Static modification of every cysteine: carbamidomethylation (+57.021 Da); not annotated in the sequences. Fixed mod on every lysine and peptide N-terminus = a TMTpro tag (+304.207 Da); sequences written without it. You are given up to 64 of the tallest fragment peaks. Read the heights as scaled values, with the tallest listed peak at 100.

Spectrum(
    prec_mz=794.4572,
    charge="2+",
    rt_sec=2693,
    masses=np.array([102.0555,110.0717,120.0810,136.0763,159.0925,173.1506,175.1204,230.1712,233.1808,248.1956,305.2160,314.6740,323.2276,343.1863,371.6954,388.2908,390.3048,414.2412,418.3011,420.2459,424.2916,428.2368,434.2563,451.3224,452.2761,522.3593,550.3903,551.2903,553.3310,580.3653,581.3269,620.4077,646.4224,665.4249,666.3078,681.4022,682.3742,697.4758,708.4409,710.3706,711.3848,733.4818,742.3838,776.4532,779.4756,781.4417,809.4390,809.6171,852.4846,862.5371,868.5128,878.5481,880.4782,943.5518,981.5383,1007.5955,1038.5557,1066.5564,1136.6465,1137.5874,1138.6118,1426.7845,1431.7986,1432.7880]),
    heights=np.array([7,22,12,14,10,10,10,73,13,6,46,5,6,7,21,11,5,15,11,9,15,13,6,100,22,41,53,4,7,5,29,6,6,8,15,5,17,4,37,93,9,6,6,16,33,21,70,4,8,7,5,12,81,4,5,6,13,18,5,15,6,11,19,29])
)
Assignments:
y1 451.3224
b3 710.3706
b5 880.4782
b4 809.4390
cleaved tag 305.2160
y2 522.3593
y3 708.4409
y4 779.4756
b2 581.3269
a4 781.4417
b6 1066.5564
a3 682.3742
a1 424.2916
b7 1137.5874
a6 1038.5557
Imm-F 120.0810
y5 878.5481
Imm-W 159.0925
a5 852.4846
a2 553.3310
Imm-E 102.0555
y6 1007.5955
ID: FEEVAWAK
Probability correct: 99%
Close rivals: none
Mods: only the fixed ones; Error: +2.8 ppm; Cleavages seen: 6 of 7; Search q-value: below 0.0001

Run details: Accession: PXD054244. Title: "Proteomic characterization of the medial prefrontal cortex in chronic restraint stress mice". Sample: Mus musculus. Sample conditions: material: medial prefrontal cortex. Peptides were produced with trypsin as the protease. For these measurements the instrument was Orbitrap Fusion Lumos.